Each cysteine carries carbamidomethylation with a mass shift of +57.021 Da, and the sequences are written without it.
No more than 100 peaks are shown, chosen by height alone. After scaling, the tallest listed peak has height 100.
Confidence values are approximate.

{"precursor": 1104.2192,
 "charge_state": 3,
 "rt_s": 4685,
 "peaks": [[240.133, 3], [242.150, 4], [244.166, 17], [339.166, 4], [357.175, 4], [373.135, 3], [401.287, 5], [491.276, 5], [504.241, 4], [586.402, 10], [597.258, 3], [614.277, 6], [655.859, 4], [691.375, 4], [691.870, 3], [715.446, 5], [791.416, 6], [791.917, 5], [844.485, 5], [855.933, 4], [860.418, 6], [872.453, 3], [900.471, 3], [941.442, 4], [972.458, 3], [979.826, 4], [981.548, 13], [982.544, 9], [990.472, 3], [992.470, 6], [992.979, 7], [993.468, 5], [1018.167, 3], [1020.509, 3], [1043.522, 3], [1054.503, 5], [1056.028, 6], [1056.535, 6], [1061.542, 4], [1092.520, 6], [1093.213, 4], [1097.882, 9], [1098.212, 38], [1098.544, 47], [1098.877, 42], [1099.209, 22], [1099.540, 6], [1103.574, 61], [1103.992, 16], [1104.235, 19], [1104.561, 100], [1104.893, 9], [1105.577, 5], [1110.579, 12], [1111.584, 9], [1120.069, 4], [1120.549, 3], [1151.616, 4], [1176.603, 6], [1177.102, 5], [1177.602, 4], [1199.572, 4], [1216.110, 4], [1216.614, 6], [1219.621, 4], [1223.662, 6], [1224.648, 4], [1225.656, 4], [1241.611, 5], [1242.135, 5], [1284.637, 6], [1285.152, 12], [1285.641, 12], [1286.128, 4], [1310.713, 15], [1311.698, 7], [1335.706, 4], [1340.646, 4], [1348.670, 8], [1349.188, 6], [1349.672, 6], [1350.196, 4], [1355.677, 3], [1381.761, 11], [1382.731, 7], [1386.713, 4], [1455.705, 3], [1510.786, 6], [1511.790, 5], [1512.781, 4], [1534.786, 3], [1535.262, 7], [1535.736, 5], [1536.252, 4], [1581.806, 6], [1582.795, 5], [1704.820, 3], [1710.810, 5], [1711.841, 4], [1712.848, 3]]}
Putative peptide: QIDQEKSELQASLEEAEASLEHEEGKILR picked at isotope +1
Match probability: 90%
Modifications: none; Molecular formula: C139H229N39O54; Calculated mass: 3308.6372 Da; Share of listed intensity explained: 47%; Order not fixed by the main ion series: Q1-I2, Q4-E5, S7-E8, S12-E14, G25-K26, I27-R29
Fragment matches: 401.29 is y3; 586.40 is y5; 715.45 is y6; 844.49 is y7; 981.55 is y8; 491.28 is y8 2+; 1110.58 is y9; 1223.66 is y10; 1310.71 is y11; 655.86 is y11 2+; 1381.76 is y12; 691.38 is y12 2+; 1510.79 is y13; 1581.81 is y14; 791.42 is y14 2+; 855.93 is y15 2+; 1020.51 is y18 2+; 1056.03 is y19 2+; 1120.07 is y20 2+; 1176.60 is y21 2+; 1284.64 is y23 2+; 1348.67 is y24 2+; 242.15 is b2; 357.18 is b3; 614.28 is b5; 1199.57 is b10; 339.17 is b3-H2O; 597.26 is b5-NH3; 1054.50 is b9-NH3; 1340.65 is b12-NH3; 1710.81 is b15-H2O; 1097.88 is precursor-H2O 3+; 1098.21 is precursor-NH3 3+; 373.14 is internal-DQE; 791.92 is y14 2+ isotope; 982.54 is y8 isotope; 1056.54 is y19 2+ isotope; 1098.54 is precursor-NH3 3+ isotope; 1098.88 is precursor-NH3 3+ 2nd isotope; 1099.21 is precursor-NH3 3+ 3rd isotope; 1111.58 is y9 isotope; 1177.10 is y21 2+ isotope; 1177.60 is y21 2+ 2nd isotope; 1511.79 is y13 isotope; 1512.78 is y13 2nd isotope

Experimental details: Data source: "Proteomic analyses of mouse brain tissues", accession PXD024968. Taxon: Mus musculus. The protease here was trypsin. Instrument: Q Exactive HF (fragmentation by HCD).